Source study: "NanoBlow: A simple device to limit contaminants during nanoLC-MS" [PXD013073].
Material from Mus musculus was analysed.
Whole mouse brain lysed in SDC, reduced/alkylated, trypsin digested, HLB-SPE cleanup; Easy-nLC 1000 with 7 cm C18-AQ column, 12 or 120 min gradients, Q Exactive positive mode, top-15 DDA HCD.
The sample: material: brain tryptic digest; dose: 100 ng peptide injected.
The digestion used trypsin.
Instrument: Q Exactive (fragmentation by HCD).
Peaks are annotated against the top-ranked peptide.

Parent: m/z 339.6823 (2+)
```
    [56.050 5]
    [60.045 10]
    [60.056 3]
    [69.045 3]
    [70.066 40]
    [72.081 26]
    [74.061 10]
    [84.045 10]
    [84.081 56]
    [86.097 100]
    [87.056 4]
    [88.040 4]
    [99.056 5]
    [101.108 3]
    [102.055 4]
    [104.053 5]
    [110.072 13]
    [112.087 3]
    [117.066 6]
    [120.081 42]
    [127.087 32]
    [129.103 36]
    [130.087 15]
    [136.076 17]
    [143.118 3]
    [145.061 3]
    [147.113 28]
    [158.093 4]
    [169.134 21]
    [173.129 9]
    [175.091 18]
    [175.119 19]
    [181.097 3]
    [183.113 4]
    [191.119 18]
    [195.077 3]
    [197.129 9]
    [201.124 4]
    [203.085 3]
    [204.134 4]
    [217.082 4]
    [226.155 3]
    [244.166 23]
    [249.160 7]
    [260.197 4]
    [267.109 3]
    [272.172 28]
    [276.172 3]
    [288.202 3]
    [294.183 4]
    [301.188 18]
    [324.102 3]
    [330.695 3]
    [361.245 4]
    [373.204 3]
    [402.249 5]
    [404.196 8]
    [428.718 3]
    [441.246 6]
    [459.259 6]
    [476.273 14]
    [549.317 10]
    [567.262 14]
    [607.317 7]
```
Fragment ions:
* 147.11 = y1
* 204.13 = y2
* 130.09 = y1-NH3
* 129.10 = a2
* 72.08 = V immonium
* 84.08 = K-NH3 immonium
* 101.11 = K immonium
* 120.08 = F immonium
Top hit: VGGGFGGK
Confidence in the match: more likely than not, 80%
Precursor neutral mass: 677.350 Da